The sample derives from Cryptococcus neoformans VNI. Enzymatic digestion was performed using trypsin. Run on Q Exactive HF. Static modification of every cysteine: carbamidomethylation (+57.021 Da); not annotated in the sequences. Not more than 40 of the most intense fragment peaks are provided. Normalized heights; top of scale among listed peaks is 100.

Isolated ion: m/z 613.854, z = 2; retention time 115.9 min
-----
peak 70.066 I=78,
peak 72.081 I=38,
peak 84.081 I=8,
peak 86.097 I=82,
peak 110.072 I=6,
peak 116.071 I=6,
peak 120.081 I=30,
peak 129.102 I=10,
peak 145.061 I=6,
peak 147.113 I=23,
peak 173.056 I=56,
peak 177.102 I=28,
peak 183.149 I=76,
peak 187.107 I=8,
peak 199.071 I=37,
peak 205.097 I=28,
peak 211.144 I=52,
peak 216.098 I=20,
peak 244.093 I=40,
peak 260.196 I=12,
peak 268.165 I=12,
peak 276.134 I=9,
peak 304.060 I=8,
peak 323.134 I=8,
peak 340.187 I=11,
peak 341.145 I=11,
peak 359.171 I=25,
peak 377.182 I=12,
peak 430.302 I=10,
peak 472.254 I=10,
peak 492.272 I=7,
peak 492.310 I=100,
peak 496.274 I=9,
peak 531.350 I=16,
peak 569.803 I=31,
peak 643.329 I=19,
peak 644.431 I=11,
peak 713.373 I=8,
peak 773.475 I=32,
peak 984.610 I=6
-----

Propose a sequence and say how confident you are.
1. DGAPIEITGLLK | 99%

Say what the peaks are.
147.113: y1 | 260.196: y2 | 430.302: y4 | 531.350: y5 | 644.431: y6 | 773.475: y7 | 492.310: y9++ | 173.056: b2 | 244.093: b3 | 341.145: b4 | 129.102: y1-H2O | 323.134: b4-H2O | 145.061: a2 | 216.098: a3 | 183.149: int PI-CO | 211.144: int PI | 340.187: int PIE | 70.066: imm. P | 84.081: imm. K-NH3 | 86.097: imm. L/I

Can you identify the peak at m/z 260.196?
What appears at m/z 260.196 is y2, namely the last 2 residues (LK), charge 1+.

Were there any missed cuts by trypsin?
Missed sites: 0.